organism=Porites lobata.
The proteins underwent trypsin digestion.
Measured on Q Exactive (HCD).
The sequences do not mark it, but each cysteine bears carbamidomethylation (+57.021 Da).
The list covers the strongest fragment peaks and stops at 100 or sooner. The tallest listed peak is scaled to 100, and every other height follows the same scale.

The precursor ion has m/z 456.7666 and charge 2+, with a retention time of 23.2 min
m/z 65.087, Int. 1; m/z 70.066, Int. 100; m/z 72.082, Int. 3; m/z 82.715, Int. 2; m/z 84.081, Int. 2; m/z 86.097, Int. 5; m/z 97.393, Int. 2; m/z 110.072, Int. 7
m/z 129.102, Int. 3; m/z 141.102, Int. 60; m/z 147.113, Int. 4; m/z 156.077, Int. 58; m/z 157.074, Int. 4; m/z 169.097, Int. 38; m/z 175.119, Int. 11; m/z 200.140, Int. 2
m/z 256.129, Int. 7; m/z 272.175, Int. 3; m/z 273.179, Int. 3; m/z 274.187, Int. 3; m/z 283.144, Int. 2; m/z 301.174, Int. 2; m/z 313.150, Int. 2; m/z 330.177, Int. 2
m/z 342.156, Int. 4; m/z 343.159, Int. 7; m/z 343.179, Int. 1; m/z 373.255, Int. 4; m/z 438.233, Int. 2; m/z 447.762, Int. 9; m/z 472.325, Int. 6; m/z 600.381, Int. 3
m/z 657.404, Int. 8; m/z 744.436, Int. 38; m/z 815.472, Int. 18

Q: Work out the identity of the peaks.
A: y1 +R (175.119), y2 +V (274.187), y3 +V (373.255), y4 +V (472.325), y5 +Q (600.381), y6 +G (657.404), y7 +S (744.436), y8 +A (815.472), b2 +PA (169.097), b3 +S (256.129), b4 +G (313.150), a2 (141.102), p-H2O^2 (447.762), imm(P) (70.066), imm(V) (72.082)

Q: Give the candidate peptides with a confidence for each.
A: PASGQVVVR, very high, 99%